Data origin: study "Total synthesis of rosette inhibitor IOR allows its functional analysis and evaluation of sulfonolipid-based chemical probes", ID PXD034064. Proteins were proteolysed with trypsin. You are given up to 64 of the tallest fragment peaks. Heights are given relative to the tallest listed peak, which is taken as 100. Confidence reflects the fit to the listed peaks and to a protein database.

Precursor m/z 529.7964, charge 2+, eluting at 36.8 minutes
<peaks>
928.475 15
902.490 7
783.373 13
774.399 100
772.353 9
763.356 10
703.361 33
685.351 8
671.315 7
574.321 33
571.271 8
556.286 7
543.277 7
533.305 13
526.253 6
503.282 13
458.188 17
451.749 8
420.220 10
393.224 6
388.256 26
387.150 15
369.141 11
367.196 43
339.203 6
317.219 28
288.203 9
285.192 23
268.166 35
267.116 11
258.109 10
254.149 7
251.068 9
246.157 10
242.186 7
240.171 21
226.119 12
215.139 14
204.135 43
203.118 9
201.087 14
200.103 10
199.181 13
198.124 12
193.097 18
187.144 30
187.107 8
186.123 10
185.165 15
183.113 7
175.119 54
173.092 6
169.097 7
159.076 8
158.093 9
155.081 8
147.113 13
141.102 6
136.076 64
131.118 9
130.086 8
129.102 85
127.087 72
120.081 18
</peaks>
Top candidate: LK[+43.0058]AEADALGK
Reliability: 0.60
Close rivals: [+43.0058]-LKAEADALGK (0.30)
Protein: Elongation factor 1 alpha long form (PTSG_02256, F2U1N5)
Residues: 42-51
Organism: Salpingoeca rosetta
Explained peaks (best match):
ion	m/z
y1+	147.11
y2+	204.14
y3+	317.22
y4+	388.26
y5+	503.28
y6+	574.32
y7+	703.36
y8+	774.40
b2+	285.19
y1-H2O+	129.10
y1-NH3+	130.09
y2-H2O+	186.12
y2-NH3+	187.11
y7-H2O+	685.35
y9-NH3+	928.48
b2-NH3+	268.17
b3-NH3+	339.20
internal-ADA	258.11
internal-AEAD	387.15